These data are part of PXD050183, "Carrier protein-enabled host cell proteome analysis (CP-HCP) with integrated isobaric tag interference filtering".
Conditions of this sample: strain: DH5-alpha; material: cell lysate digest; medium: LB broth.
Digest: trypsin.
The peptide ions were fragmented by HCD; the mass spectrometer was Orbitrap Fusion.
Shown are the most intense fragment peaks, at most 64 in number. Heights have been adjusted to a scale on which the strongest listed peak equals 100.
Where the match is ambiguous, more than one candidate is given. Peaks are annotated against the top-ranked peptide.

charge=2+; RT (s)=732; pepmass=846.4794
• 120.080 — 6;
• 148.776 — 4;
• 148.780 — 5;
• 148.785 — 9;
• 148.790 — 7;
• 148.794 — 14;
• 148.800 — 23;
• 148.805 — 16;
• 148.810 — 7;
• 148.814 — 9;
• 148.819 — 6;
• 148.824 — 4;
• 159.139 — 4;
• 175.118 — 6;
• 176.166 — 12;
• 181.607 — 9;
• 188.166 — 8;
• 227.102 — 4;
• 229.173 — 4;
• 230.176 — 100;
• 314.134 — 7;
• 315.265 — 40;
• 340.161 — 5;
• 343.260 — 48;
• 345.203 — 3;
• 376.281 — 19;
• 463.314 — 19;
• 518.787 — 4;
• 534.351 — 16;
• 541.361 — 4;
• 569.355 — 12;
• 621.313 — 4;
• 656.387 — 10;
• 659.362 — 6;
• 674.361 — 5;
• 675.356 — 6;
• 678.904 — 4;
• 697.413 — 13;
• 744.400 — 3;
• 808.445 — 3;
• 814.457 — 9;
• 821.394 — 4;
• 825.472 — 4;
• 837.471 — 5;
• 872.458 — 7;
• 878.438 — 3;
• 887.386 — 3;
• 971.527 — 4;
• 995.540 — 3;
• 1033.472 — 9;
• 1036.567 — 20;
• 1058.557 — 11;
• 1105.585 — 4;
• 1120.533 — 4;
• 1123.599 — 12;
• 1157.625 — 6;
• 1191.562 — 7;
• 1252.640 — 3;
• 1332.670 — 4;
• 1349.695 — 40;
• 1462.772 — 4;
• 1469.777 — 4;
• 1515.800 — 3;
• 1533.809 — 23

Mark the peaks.
int. PE = 227.10 | int. PES = 314.13 | a1 = 315.27 | b1 = 343.26 | y1 = 376.28 | y2 = 463.31 | y7^2 = 518.79 | y3 = 534.35 | a3 = 541.36 | b3 = 569.36 | b4 = 656.39 | y10^2 = 675.36 | y4 = 697.41 | y5-NH3 = 808.45 | y5 = 825.47 | precursor-H2O^2 = 837.47 | b7 = 995.54 | y7 = 1036.57 | y8-H2O = 1105.59 | y8 = 1123.60 | y9 = 1252.64 | y10-NH3 = 1332.67 | y10 = 1349.70

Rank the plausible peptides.
(tmt)-LPESPNQYASK(tmt) (99%)

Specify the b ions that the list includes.
b1, b3, b4 and b7.